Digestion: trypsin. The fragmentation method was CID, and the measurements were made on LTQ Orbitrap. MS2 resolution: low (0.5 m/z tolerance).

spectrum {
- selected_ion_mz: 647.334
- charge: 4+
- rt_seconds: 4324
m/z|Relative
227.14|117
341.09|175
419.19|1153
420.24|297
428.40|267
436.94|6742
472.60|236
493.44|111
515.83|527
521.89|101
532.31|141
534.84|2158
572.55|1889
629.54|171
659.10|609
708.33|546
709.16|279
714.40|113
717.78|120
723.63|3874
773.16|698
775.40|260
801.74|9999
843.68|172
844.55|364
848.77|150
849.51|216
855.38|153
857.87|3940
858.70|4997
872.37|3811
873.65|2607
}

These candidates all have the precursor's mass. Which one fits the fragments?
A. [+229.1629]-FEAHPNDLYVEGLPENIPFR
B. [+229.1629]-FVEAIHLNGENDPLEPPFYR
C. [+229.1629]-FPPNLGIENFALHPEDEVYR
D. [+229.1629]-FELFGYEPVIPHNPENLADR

Option A. In terms of matched b and y ions, the counts are 14 for A, 1 for B, 3 for C and 1 for D.

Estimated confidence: very strong, 99%
Interpreted peaks:
y(3) 419.19
y(3) iso1 420.24
y(7)^2+ 436.94
b(9)^2+ 659.10
b(11)^2+ 773.16
y(6) 775.40
b(12)^2+ 801.74
b(13)^2+ 857.87
y(7) 872.37